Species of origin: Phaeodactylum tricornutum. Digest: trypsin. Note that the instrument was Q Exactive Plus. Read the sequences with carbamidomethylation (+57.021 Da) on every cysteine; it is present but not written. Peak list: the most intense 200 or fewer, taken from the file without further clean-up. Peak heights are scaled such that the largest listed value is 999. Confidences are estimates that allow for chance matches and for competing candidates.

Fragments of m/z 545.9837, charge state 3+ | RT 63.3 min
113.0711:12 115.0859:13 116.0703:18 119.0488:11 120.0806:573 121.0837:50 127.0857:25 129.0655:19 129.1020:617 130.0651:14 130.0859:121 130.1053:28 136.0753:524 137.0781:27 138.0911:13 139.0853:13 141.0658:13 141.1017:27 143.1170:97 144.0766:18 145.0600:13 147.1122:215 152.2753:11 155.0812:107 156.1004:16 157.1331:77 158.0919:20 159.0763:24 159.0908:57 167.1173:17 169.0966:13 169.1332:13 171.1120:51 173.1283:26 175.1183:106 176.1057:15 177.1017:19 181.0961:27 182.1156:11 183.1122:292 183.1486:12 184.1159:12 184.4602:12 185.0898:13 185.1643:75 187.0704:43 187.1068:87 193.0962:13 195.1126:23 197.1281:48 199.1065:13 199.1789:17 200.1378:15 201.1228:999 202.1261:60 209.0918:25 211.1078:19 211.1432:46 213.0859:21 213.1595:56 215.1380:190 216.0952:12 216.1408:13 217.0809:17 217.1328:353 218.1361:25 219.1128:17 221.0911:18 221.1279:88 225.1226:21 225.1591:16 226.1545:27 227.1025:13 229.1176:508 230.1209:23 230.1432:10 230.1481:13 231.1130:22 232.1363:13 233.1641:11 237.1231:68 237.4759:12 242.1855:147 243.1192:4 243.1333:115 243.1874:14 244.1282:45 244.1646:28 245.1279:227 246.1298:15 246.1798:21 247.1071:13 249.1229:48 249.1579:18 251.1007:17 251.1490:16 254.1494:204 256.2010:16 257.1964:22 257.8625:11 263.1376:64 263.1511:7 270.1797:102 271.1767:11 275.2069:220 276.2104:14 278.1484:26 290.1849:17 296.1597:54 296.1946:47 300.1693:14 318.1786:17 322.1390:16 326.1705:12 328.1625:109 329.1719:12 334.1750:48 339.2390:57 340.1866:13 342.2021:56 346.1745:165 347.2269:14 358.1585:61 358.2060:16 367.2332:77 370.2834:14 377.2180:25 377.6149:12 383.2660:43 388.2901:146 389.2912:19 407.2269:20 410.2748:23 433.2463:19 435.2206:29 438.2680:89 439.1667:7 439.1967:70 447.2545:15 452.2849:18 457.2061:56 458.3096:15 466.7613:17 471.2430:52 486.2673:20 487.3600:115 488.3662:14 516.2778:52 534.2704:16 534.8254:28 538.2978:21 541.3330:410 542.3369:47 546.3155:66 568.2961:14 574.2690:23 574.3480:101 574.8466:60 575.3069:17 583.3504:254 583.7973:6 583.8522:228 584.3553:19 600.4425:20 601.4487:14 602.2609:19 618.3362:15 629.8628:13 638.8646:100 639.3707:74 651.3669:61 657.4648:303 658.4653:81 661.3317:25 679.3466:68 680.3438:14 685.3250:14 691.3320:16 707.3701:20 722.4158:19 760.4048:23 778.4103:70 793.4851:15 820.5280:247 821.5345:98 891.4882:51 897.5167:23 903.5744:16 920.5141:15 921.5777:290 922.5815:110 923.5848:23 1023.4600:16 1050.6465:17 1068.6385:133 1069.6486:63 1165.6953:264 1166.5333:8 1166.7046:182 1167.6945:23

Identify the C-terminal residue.
That is lysine (K).

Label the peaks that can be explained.
* 147.1122 = y1+
* 275.2069 = y2+
* 388.2901 = y3+
* 487.3600 = y4+
* 600.4425 = y5+
* 657.4648 = y6+
* 820.5280 = y7+
* 921.5777 = y8+
* 1068.6385 = y9+
* 534.8254 = y9++
* 1165.6953 = y10+
* 583.3504 = y10++
* 229.1176 = b2+
* 342.2021 = b3+
* 471.2430 = b4+
* 568.2961 = b5+
* 129.1020 = y1-H2O+
* 130.0859 = y1-NH3+
* 257.1964 = y2-H2O+
* 452.2849 = y8-H2O++
* 574.3480 = y10-H2O++
* 638.8646 = y11-H2O++
* 211.1078 = b2-H2O+
* 201.1228 = a2+
* 143.1170 = internal-GL-CO
* 171.1120 = internal-GL
* 185.1643 = internal-LV-CO
* 193.0962 = internal-YG-CO
* 199.1065 = internal-EP-CO
* 209.0918 = internal-EP-H2O
* 213.1595 = internal-LV
* 215.1380 = internal-IE-CO
* 217.1328 = internal-PF-CO
* 221.0911 = internal-YG
* 221.1279 = internal-FT-CO
* 225.1226 = internal-IE-H2O
* 227.1025 = internal-EP
* 231.1130 = internal-FT-H2O
* 242.1855 = internal-LK
* 243.1333 = internal-IE
* 245.1279 = internal-PF
* 249.1229 = internal-FT
* 270.1797 = internal-GLV
* 322.1390 = internal-TYG
* 328.1625 = internal-PFT-H2O
* 334.1750 = internal-YGL
* 340.1866 = internal-IEP
* 346.1745 = internal-PFT
* 358.1585 = internal-DIE
* 383.2660 = internal-GLVL
* 433.2463 = internal-YGLV
* 435.2206 = internal-TYGL
* 679.3466 = internal-PFTYGL
* 120.0806 = Imm-F
* 136.0753 = Imm-Y
* 121.0837 = Imm-F isotope
* 130.1053 = y1-H2O+ isotope
* 137.0781 = Imm-Y isotope
* 202.1261 = a2+ isotope
* 216.1408 = internal-IE-CO isotope
* 218.1361 = internal-PF-CO isotope
* 230.1209 = b2+ isotope
* 243.1874 = internal-LK isotope
* 246.1298 = internal-PF isotope
* 276.2104 = y2+ isotope
* 389.2912 = y3+ isotope
* 488.3662 = y4+ isotope
* 574.8466 = y10-H2O++ isotope
* 583.8522 = y10++ isotope
* 584.3553 = y10++ 2nd isotope
* 601.4487 = y5+ isotope
* 639.3707 = y11-H2O++ isotope
* 658.4653 = y6+ isotope
* 680.3438 = internal-PFTYGL isotope
* 821.5345 = y7+ isotope
* 922.5815 = y8+ isotope
* 923.5848 = y8+ 2nd isotope
* 1069.6486 = y9+ isotope
* 1166.7046 = y10+ isotope

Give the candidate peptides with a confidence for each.
LDIEPFTYGLVLKK (confidence 99%)

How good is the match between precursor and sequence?
That is an error of +0.6 ppm, since the calculated m/z is 545.9834.